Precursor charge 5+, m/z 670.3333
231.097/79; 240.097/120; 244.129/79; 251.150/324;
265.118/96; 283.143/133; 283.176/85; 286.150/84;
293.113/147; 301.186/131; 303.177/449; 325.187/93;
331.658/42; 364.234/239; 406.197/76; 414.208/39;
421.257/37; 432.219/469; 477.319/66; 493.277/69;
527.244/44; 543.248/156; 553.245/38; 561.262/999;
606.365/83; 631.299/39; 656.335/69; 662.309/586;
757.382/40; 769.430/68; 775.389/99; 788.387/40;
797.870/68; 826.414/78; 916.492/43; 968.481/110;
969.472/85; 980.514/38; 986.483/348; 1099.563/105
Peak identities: int. TE 231.10; int. LH 251.15; int. YE-CO 265.12; y2-NH3 286.15; int. YE 293.11; y2 303.18; int. LPN 325.19; y5²⁺ 331.66; int. ILH 364.23; int. YEI 406.20; y3-H2O 414.21; y3 432.22; int. ILHL 477.32; int. EILH 493.28; y4-H2O 543.25; y4 561.26; y5 662.31; y6-H2O 757.38; y6 775.39; y8-H2O 968.48; y8 986.48; y9 1099.56
Matches:
  ADNK(cm)FNKEQQNAFYEILHLPNLTEEQR [unlikely, 20%]
  ADNKFNK(cm)EQQNAFYEILHLPNLTEEQR [unlikely, 15%]
  something else [likely, 65%]
The peaks do not settle the modification site.
Neutral mass: 3346.630 Da

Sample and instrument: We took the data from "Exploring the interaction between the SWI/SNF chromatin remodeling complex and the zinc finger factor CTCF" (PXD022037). Sample origin: Homo sapiens. Lysates (±Benzonase) immunoprecipitated with anti-CTCF or IgG, protein A magnetic beads, on-bead reduction, alkylation and trypsin digestion; nanoLC C18 on Q Exactive, positive mode, data-dependent top 5 HCD; searched against SWI/SNF subunit database. Digestion: trypsin. Precursors were fragmented using HCD; instrument: Q Exactive HF.